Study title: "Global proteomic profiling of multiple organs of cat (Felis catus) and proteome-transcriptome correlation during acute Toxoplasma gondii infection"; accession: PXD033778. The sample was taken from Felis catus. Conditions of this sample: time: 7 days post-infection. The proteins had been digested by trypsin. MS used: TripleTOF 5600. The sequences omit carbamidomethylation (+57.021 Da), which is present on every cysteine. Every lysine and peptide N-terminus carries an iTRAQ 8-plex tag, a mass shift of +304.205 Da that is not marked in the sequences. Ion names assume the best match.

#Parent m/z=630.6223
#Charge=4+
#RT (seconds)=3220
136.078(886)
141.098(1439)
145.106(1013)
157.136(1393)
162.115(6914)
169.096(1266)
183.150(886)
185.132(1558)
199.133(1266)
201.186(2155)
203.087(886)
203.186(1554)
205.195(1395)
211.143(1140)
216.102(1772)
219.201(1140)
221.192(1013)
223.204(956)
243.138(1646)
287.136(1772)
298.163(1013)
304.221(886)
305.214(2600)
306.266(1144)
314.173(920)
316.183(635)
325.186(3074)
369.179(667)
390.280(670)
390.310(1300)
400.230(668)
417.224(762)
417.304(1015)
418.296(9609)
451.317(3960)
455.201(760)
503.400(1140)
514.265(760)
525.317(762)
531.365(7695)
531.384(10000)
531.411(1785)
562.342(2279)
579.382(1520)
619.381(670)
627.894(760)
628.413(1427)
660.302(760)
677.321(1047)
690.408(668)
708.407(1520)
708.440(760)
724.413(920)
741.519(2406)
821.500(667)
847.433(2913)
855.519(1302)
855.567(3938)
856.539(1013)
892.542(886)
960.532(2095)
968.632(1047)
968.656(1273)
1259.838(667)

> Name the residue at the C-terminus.
K, that is, lysine.

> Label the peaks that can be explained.
287.136 int. SQA, 305.214 tag ion, 314.173 int. ALE, 325.186 int. PLN, 390.310 a(1)+, 418.296 b(1)+, 451.317 y(1)+, 531.384 b(2)+, 562.342 y(2)-NH3+, 579.382 y(2)+, 690.408 y(3)-H2O+, 708.407 y(3)+, 741.519 b(4)+, 821.500 y(4)+, 855.567 b(5)+, 892.542 y(5)+, 968.656 b(6)+

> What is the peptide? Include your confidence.
LLPLNISQALEMALEQK
Reliability: firm, 99%
Also possible: none in contention

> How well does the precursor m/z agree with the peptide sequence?
The m/z calculates to 630.6236, so the error is -2.1 ppm.

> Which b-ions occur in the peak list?
b1, b2, b4, b5 and b6.

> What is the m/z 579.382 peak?
m/z 579.382 corresponds to y(2)+, i.e. the last 2 residues (QK), charge 1+.

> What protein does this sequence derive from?
Integrin subunit beta 1 binding protein 2 (ITGB1BP2, A0ABI7WZI4), residues 95 to 111.